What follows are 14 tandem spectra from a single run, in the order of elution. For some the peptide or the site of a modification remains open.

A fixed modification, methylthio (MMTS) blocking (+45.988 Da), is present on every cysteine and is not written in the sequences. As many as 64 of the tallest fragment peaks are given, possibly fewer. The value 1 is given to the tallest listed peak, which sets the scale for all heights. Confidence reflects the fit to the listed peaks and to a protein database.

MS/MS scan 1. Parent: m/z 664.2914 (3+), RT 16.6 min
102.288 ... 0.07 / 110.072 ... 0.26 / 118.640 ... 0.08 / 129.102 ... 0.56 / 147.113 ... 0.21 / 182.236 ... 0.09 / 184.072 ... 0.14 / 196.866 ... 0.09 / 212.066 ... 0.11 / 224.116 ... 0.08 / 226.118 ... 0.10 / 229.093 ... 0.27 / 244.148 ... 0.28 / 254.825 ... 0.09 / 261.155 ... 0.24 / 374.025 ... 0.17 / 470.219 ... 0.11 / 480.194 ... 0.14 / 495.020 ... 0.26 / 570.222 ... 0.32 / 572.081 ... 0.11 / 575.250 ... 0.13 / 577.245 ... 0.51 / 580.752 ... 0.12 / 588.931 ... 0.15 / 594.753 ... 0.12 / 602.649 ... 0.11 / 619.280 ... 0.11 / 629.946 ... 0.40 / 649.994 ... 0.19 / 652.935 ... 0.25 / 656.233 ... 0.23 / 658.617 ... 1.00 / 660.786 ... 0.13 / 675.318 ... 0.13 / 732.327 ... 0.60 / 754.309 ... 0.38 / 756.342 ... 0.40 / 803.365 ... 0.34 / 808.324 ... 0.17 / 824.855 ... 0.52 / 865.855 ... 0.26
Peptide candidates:
- NNNHGSGDKELAGGGGGGENK with a sodium ion in place of a proton (+21.982 Da); the site is not settled - 0.40
- another sequence or form - 0.60
Marked peaks: 147.113 y1; 261.155 y2; 224.116 y4^2; 732.327 y9; 803.365 y10; 756.342 y17^2; 229.093 b2; 480.194 b4; 594.753 b11^2; 865.855 b19^2; 129.102 y1-H2O; 212.066 b2-NH3; 658.617 precursor-NH3^3; 110.072 immonium H

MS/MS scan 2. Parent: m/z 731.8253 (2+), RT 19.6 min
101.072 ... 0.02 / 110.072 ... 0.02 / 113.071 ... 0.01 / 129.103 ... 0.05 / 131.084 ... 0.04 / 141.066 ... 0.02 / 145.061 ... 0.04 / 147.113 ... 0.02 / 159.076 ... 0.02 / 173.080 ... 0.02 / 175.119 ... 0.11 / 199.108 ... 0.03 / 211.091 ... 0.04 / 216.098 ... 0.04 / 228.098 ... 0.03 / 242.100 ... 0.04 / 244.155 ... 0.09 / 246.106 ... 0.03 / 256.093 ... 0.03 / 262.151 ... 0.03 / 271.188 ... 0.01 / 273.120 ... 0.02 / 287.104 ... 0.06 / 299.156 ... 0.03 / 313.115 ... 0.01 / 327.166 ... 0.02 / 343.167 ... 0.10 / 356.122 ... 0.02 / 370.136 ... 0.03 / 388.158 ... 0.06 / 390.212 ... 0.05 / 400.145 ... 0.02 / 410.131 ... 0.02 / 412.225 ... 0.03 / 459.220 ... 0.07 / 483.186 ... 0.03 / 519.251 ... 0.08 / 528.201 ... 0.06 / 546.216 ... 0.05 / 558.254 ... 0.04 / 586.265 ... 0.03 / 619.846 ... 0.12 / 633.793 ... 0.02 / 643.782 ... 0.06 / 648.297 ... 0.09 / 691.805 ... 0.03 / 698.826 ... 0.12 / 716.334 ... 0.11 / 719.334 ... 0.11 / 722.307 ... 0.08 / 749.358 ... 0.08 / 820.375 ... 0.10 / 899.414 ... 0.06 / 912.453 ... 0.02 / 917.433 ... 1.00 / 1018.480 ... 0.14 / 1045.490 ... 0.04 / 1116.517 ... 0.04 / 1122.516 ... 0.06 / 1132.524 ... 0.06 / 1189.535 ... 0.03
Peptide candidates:
- ASN[Deamidated]GNTPTAEEQSR - 0.90
Mods: deamidation on N3
Elemental formula: C56H91N19O27
Calculated mass: 1461.6332 Da
Protein match: Protein 4.1 (EPB41, A0A8V0Z185)
Residues: 45-58
Marked peaks: 175.119 y1; 262.151 y2; 390.212 y3; 519.251 y4; 648.297 y5; 719.334 y6; 820.375 y7; 917.433 y8; 459.220 y8^2; 1018.480 y9; 1132.524 y10; 1189.535 y11; 159.076 b2; 546.216 b6; 899.414 y8-H2O; 558.254 y10-NH3^2; 586.265 y11-H2O^2; 643.782 y12-H2O^2; 141.066 b2-H2O; 256.093 b3-H2O; 313.115 b4-H2O; 528.201 b6-H2O; 131.084 a2; 246.106 a3; 199.108 int TP; 216.098 int NT; 273.120 int GNT; 101.072 immonium Q

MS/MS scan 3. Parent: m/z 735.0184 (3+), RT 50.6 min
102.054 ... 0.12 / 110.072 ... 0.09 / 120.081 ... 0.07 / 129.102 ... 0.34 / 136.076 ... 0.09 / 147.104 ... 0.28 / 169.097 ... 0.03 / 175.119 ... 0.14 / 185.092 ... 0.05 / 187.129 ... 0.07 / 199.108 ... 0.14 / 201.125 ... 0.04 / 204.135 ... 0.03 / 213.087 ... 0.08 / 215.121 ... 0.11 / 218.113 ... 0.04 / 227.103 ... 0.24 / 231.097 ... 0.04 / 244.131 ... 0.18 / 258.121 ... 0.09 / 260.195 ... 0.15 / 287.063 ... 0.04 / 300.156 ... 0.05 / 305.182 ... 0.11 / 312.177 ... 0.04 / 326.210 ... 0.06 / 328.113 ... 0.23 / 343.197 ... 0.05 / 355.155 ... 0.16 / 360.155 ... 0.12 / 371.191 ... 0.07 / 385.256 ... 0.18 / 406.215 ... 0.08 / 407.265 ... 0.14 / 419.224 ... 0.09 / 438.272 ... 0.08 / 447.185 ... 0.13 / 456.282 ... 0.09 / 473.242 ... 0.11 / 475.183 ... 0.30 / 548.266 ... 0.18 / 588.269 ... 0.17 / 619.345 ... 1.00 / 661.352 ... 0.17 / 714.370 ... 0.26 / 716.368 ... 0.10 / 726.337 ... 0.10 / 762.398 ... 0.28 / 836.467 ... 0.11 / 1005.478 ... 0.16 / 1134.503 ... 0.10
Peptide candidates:
- VDKIEEPEQENETLENGTK picked at isotope +1 - 0.98
Mods: none
Elemental formula: C91H148N24O39
Calculated mass: 2201.0336 Da
Marked peaks: 305.182 y3; 419.224 y4; 548.266 y5; 661.352 y6; 762.398 y7; 1005.478 y9; 343.197 b3; 456.282 b4; 714.370 b6; 406.215 b7^2; 129.102 y1-H2O; 438.272 b4-H2O; 102.054 immonium E

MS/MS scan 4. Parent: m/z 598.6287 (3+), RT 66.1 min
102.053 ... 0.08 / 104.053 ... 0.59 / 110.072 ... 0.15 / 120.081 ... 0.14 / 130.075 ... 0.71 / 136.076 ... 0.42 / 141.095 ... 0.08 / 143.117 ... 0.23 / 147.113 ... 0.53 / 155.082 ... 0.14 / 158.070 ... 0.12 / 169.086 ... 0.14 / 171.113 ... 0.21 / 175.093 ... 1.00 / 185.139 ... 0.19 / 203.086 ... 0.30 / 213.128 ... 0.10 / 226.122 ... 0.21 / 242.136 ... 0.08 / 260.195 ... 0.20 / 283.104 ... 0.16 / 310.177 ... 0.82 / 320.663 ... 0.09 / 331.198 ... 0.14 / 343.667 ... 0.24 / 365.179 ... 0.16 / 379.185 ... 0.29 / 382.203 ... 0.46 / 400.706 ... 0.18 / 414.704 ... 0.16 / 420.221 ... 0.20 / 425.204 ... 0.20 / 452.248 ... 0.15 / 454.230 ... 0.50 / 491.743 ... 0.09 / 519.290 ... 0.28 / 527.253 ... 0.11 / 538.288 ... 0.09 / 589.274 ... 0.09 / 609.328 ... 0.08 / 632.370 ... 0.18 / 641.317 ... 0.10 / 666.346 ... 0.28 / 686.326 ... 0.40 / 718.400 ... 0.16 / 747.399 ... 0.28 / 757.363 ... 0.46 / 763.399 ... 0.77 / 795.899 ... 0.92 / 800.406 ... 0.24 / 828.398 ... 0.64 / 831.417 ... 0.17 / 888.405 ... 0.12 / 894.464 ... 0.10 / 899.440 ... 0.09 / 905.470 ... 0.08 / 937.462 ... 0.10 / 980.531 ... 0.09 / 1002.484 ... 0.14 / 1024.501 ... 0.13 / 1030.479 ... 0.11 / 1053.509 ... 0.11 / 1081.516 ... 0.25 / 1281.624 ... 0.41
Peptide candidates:
- MAPYRGPDAAPGALDYK picked at isotope +1 - 0.99
Mods: none
Elemental formula: C80H121N21O24S
Calculated mass: 1791.8614 Da
Protein match: Alpha-actinin-4 (ACTN4, Q90734)
Residues: 876-892
Marked peaks: 147.113 y1; 310.177 y2; 425.204 y3; 538.288 y4; 609.328 y5; 666.346 y6; 763.399 y7; 382.203 y7^2; 905.470 y9; 795.899 y15^2; 831.417 y16^2; 203.086 b2; 888.405 b8; 1030.479 b10; 1002.484 y10-H2O; 155.082 int GP; 454.230 int PGALD; 686.326 int PYRGPD; 104.053 immonium M; 136.076 immonium Y

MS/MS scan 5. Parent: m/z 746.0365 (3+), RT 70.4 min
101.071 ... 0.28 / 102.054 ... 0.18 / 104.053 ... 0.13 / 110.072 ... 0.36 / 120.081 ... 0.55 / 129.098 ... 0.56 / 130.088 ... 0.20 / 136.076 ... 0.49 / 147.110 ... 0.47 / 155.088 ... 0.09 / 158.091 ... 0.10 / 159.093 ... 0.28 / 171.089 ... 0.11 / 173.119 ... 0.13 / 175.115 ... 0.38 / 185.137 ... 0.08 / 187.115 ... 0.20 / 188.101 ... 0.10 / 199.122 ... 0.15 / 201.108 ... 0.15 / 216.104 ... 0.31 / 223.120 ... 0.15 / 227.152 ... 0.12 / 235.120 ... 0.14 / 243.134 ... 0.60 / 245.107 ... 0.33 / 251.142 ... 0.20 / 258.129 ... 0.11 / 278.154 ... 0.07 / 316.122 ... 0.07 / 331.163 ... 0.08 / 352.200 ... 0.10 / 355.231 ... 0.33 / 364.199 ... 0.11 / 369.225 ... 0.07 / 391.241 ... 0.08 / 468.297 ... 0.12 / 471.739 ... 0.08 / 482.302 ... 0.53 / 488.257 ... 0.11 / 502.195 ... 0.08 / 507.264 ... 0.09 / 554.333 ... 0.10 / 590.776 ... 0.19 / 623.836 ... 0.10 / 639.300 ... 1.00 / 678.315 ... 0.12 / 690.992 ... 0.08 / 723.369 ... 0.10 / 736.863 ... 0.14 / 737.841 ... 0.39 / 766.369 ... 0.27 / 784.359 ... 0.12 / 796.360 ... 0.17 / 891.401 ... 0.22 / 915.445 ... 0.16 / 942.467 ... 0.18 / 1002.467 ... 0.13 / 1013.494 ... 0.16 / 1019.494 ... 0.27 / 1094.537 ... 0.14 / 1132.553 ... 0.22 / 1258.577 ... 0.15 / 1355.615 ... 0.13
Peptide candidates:
- FPSRPLEDAQSLQTDTSNTK picked at isotope +1 - 0.60
- another sequence or form - 0.40
Marked peaks: 147.110 y1; 766.369 y7; 1094.537 y10; 488.257 b4; 942.467 b8; 471.739 b8^2; 1013.494 b9; 507.264 b9^2; 130.088 y1-NH3; 101.071 immonium Q; 102.054 immonium E; 120.081 immonium F

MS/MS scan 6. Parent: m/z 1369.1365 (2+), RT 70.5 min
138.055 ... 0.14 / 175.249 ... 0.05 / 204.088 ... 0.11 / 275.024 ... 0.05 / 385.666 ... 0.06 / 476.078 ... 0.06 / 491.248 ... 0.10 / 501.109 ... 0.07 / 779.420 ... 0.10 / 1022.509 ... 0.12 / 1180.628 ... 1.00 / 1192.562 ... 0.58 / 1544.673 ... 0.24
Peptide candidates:
- KQAEEEEELTEEVPTSSTVENTEK picked at isotope +1 - 0.60
- another sequence or form - 0.40
Marked peaks: 491.248 y4; 1192.562 y11; 1544.673 b13

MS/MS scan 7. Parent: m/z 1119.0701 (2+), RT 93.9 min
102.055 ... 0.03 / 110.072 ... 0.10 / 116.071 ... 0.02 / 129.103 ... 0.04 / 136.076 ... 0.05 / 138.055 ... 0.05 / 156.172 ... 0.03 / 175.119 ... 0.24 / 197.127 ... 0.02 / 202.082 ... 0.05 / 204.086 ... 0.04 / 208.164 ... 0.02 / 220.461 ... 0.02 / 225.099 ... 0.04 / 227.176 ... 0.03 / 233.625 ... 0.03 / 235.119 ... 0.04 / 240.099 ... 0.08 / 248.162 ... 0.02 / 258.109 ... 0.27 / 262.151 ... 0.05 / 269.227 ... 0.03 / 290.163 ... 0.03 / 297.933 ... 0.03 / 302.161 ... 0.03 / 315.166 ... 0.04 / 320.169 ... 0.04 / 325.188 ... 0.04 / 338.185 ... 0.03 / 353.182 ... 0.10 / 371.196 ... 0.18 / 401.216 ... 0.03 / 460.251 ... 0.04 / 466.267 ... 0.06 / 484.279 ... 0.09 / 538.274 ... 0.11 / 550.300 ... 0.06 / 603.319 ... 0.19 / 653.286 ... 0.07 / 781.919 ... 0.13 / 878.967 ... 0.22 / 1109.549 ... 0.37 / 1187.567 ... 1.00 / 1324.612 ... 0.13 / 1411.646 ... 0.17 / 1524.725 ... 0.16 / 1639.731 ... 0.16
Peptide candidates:
- EQIILDLSHPGVSEDNQVSR picked at isotope +1 - 0.99
Mods: none
Elemental formula: C94H154N28O35
Calculated mass: 2235.1131 Da
Protein match: UDP-glucose 6-dehydrogenase (UGDH, Q5F3T9)
Residues: 374-393
Marked peaks: 175.119 y1; 262.151 y2; 603.319 y5; 1187.567 y11; 1324.612 y12; 1411.646 y13; 1524.725 y14; 258.109 b2; 371.196 b3; 484.279 b4; 240.099 b2-H2O; 353.182 b3-H2O; 466.267 b4-H2O; 102.055 a1; 1109.549 precursor-H2O^2; 225.099 int SH; 227.176 int II; 235.119 int HP; 315.166 int QVS; 338.185 int LSH; 110.072 immonium H

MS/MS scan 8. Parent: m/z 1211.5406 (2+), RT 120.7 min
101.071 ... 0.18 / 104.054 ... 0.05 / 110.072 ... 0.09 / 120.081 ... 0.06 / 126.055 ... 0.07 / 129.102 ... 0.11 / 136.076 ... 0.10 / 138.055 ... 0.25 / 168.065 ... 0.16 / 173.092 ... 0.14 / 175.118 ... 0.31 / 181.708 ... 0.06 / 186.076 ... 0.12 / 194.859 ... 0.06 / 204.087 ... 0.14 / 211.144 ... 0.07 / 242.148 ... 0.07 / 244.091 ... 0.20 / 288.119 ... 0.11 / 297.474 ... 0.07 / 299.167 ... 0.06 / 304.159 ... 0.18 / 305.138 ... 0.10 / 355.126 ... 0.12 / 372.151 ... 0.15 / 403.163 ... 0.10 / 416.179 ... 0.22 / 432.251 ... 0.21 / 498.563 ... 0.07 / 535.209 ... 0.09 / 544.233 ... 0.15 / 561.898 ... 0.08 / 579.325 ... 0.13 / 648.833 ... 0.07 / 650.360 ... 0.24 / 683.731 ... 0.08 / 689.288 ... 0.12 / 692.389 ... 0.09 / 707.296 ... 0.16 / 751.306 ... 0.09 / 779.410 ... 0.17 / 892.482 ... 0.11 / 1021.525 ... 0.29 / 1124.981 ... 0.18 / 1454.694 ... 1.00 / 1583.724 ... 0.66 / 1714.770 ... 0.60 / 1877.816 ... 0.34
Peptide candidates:
- TADQQYMEGFNDELEAFKER picked at isotope +1 - 0.99
Mods: none
Elemental formula: C104H153N27O38S
Calculated mass: 2420.0591 Da
Protein match: Hsp90 co-chaperone Cdc37 (CDC37, O57476)
Residues: 248-267
Marked peaks: 175.118 y1; 304.159 y2; 432.251 y3; 579.325 y4; 650.360 y5; 779.410 y6; 892.482 y7; 1021.525 y8; 1454.694 y12; 1583.724 y13; 1714.770 y14; 1877.816 y15; 1124.981 y18^2; 173.092 b2; 288.119 b3; 416.179 b4; 544.233 b5; 707.296 b6; 689.288 b6-H2O; 244.091 int DQ; 372.151 int DQQ; 535.209 int DQQY; 101.071 immonium Q; 104.054 immonium M; 120.081 immonium F; 136.076 immonium Y

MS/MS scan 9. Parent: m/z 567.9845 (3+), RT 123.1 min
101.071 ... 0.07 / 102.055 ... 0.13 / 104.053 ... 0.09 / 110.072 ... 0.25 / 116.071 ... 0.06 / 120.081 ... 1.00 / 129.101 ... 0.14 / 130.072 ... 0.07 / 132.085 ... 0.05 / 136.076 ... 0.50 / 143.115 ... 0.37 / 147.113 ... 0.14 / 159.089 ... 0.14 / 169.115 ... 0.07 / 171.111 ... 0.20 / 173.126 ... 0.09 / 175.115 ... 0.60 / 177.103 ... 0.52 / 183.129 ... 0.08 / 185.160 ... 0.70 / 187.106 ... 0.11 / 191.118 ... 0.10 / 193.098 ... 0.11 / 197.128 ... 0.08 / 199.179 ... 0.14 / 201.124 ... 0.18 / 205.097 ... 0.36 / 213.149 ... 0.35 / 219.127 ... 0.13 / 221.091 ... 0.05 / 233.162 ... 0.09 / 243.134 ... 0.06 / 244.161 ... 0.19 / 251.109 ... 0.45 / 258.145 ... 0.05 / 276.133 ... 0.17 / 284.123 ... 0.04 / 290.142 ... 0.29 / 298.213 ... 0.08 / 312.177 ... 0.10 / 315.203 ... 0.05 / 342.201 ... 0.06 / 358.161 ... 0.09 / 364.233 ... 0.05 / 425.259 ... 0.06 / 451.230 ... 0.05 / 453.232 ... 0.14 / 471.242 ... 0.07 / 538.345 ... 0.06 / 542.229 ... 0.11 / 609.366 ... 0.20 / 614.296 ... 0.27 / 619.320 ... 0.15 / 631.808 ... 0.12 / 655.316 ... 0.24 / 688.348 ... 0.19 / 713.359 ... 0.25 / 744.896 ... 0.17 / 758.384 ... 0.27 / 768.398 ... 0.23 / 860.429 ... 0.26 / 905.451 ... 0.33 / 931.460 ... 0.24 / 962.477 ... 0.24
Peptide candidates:
- LVILDEIHLLHDDR picked at isotope +1 - 0.99
Mods: none
Elemental formula: C76H125N21O23
Calculated mass: 1699.9257 Da
Protein match: Activating signal cointegrator 1 complex subunit 3 (SNRNP200, A0A8V0Z655)
Residues: 611-624
Marked peaks: 290.142 y2; 542.229 y4; 655.316 y5; 768.398 y6; 905.451 y7; 453.232 y7^2; 631.808 y10^2; 688.348 y11^2; 744.896 y12^2; 102.055 immonium E; 110.072 immonium H

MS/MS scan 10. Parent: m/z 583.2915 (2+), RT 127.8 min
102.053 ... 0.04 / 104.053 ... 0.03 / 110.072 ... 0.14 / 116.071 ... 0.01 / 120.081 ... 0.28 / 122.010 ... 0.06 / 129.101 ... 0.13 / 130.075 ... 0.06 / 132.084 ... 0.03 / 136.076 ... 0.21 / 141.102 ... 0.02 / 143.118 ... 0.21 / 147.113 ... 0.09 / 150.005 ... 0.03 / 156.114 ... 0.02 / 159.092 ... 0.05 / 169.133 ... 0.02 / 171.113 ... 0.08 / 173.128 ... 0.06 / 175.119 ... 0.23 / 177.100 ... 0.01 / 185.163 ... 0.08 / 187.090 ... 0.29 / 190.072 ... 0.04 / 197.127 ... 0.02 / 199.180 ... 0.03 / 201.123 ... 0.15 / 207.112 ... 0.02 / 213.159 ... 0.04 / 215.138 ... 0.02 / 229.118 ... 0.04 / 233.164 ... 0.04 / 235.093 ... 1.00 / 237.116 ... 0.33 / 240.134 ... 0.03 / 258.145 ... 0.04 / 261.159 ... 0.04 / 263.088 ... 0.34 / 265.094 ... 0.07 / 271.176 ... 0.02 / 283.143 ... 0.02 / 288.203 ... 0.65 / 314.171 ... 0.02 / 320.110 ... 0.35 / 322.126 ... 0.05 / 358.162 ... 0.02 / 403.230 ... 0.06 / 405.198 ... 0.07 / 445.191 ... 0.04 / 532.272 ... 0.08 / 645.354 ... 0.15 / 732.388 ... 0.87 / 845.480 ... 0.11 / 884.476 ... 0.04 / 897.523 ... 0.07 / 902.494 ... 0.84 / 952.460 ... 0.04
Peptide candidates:
- CLGISLEDLR picked at isotope +1 - 0.99
Mods: only the fixed ones
Elemental formula: C48H85N13O16S2
Calculated mass: 1163.5679 Da
Marked peaks: 175.119 y1; 288.203 y2; 403.230 y3; 532.272 y4; 645.354 y5; 732.388 y6; 845.480 y7; 902.494 y8; 263.088 b2; 320.110 b3; 271.176 y2-NH3; 884.476 y8-H2O; 122.010 a1; 235.093 a2; 143.118 int LG-CO; 171.113 int LG; 173.128 int IS-CO; 201.123 int IS; 229.118 int DL; 240.134 int GIS-H2O; 258.145 int GIS; 358.162 int LED; 445.191 int SLED; 102.053 immonium E

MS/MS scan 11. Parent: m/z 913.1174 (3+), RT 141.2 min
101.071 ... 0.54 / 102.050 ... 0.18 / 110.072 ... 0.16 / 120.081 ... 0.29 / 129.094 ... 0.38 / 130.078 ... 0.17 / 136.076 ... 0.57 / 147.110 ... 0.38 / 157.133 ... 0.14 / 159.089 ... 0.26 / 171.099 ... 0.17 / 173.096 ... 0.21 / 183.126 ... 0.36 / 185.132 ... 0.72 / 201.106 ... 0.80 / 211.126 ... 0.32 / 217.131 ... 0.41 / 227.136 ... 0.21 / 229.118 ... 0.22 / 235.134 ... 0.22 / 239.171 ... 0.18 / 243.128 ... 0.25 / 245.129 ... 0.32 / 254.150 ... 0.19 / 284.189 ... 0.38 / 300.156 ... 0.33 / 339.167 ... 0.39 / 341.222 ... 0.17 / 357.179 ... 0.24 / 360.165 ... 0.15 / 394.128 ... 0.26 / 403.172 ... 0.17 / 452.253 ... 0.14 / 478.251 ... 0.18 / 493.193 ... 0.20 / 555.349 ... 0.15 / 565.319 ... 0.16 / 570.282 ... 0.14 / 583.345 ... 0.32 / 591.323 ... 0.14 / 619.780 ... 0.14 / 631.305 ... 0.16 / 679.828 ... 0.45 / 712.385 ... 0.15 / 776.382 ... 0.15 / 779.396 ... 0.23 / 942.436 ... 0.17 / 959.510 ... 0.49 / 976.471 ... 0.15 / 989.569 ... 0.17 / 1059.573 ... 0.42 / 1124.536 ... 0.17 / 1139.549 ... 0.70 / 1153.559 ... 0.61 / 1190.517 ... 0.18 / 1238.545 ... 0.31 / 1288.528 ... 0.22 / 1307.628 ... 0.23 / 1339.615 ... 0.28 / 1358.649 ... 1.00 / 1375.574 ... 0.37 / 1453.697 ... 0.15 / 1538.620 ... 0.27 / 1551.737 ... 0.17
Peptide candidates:
- EVQYTLEMITAVPHNESAWNYLK picked at isotope +1 - 0.90
Mods: none
Elemental formula: C124H186N30O38S
Calculated mass: 2735.3265 Da
Protein match: Protein farnesyltransferase/geranylgeranyltransferase type-1 subunit alpha (FNTA, A0A8V0YNE3)
Residues: 303-325
Marked peaks: 147.110 y1; 1124.536 y9; 631.305 y10^2; 1358.649 y11; 679.828 y11^2; 229.118 b2; 357.179 b3; 339.167 b3-H2O; 101.071 immonium Q; 110.072 immonium H; 136.076 immonium Y; 159.089 immonium W

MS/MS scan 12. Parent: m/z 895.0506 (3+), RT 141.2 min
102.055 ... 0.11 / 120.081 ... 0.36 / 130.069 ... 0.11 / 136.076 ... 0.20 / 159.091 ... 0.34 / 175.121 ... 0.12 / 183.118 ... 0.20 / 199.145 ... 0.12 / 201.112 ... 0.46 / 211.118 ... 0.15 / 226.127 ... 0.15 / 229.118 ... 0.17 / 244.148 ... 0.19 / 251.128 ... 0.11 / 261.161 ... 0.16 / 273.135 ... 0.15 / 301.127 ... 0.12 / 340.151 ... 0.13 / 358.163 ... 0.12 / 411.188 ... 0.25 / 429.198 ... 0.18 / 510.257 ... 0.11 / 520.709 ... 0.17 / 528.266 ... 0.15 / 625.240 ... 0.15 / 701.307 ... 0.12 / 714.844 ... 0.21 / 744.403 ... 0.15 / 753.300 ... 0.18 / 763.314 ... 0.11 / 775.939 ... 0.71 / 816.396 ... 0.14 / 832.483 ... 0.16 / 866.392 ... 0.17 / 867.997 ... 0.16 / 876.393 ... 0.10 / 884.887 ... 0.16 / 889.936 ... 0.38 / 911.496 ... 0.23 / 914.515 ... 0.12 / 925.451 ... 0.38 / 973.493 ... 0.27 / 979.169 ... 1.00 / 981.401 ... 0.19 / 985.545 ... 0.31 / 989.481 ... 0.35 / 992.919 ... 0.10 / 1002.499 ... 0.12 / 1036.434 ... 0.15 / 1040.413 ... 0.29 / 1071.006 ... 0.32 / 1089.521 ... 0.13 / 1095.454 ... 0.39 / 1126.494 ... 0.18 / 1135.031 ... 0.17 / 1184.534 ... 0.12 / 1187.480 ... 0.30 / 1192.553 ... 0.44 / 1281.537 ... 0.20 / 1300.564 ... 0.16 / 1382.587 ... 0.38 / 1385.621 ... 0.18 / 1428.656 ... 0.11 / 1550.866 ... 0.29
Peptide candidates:
- AQMHAEENEFITWNDIQSCVDR picked at isotope +1 - 0.90
Mods: only the fixed ones
Elemental formula: C112H168N32O39S3
Calculated mass: 2681.1309 Da
Protein match: IQ motif containing GTPase activating protein 3 (IQGAP1, A0A8V0WZC4)
Residues: 538-559
Marked peaks: 175.121 y1; 625.240 y5; 753.300 y6; 866.392 y7; 981.401 y8; 1095.454 y9; 1281.537 y10; 1382.587 y11; 1040.413 b9; 520.709 b9^2; 1187.480 b10; 1300.564 b11; 701.307 b12^2; 102.055 immonium E; 120.081 immonium F; 159.091 immonium W

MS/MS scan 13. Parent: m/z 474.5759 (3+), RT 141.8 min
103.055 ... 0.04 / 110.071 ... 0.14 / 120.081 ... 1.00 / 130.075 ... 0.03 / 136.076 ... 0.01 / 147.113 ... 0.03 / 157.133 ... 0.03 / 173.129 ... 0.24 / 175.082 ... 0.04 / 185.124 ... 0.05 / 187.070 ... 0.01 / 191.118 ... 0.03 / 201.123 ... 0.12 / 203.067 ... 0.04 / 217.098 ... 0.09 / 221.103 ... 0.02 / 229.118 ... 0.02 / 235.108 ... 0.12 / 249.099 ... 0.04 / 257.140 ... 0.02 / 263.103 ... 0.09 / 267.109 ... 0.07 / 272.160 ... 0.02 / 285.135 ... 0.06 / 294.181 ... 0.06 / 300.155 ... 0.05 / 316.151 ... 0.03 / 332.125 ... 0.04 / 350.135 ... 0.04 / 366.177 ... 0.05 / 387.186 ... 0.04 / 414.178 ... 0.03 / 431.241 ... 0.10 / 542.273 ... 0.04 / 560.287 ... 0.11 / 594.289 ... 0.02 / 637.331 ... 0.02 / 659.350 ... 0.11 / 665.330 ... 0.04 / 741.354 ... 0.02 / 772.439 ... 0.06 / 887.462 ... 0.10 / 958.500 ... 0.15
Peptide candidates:
- FDSLADLVEHFK picked at isotope +1 - 0.99
Mods: none
Elemental formula: C66H97N15O20
Calculated mass: 1419.7034 Da
Marked peaks: 147.113 y1; 294.181 y2; 431.241 y3; 560.287 y4; 659.350 y5; 772.439 y6; 887.462 y7; 958.500 y8; 637.331 y11^2; 263.103 b2; 350.135 b3; 542.273 y4-H2O; 332.125 b3-H2O; 235.108 a2; 173.129 int SL-CO; 187.070 int AD; 201.123 int SL; 203.067 int DS; 229.118 int DL; 249.099 int EH-H2O; 257.140 int HF-CO; 267.109 int EH; 272.160 int SLA; 285.135 int HF; 300.155 int LAD; 316.151 int DSL; 366.177 int VEH; 387.186 int DSLA; 414.178 int EHF; 110.071 immonium H; 120.081 immonium F

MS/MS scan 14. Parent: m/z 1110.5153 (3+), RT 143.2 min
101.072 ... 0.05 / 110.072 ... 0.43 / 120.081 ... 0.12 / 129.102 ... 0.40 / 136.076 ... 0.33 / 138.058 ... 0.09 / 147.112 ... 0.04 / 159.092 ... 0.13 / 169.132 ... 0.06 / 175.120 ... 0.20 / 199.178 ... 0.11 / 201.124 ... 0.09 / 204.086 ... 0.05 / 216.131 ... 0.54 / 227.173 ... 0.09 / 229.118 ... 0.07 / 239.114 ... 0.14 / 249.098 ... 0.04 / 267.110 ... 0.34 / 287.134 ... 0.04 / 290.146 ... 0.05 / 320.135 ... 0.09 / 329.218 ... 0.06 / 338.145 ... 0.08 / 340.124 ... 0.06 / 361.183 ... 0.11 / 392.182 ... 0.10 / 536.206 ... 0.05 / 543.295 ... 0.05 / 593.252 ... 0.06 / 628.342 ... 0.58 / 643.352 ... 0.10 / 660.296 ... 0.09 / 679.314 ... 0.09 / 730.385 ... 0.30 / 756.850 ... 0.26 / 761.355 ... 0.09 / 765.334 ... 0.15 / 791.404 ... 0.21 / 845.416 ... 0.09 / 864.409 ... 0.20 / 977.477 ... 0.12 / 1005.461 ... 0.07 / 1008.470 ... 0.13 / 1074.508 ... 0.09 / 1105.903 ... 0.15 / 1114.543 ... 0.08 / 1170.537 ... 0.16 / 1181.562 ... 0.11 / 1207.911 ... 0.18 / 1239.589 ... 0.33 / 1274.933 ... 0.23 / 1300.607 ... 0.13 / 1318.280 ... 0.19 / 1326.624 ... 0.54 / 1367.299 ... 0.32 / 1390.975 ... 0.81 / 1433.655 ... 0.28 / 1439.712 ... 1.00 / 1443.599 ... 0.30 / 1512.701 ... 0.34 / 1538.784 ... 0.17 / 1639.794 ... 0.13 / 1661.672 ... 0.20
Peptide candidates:
- LISKPVASDSTYFAWCPDGEHIVTATCAPR picked at isotope +2 - 0.90
Mods: only the fixed ones
Elemental formula: C146H223N37O44S4
Calculated mass: 3326.5232 Da
Protein match: Eukaryotic translation initiation factor 2A (EIF2A, Q5ZKC1)
Residues: 351-380
Marked peaks: 175.120 y1; 593.252 y5; 765.334 y7; 864.409 y8; 977.477 y9; 1114.543 y10; 1300.607 y12; 1512.701 y14; 756.850 y14^2; 1661.672 y15; 1443.599 y26^2; 227.173 b2; 1005.461 b18-H2O^2; 199.178 a2; 329.218 int ISK; 536.206 int PDGEH; 110.072 immonium H; 120.081 immonium F; 136.076 immonium Y; 159.092 immonium W

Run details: The sample was taken from Gallus gallus. The study asks how chicken astrovirus infection, linked to white chick syndrome, changes the spleen proteome. Twenty-one-day-old specific-pathogen-free White Leghorn chickens were orally infected with the virus or given PBS, and spleens taken 4 days later were compared by label-free quantitative proteomics and integrated with earlier RNA-seq data. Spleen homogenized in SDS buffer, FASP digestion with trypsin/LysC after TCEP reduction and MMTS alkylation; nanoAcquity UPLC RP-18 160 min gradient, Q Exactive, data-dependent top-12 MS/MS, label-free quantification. Recorded for this sample: strain: specific-pathogen-free White Leghorn; material: spleen; time: 4 days post-infection. The peptides come from proteins digested with trypsin. Acquisition was done on Q Exactive.